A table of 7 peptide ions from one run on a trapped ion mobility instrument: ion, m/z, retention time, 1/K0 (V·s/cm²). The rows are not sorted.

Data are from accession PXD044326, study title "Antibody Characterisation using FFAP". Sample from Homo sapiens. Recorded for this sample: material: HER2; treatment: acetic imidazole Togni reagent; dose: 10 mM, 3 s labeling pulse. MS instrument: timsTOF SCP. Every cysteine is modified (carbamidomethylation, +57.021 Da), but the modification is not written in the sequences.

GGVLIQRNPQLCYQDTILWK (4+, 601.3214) RT 38.8 min; 1/K0 = 0.833
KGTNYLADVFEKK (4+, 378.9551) RT 31.5 min; 1/K0 = 0.738
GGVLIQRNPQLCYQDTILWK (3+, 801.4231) RT 38.7 min; 1/K0 = 0.936
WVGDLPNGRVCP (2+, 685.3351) RT 32.1 min; 1/K0 = 0.942
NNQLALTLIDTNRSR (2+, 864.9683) RT 33.8 min; 1/K0 = 1.144
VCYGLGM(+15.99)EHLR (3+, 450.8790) RT 25.3 min; 1/K0 = 0.802
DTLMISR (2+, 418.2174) RT 22.9 min; 1/K0 = 0.788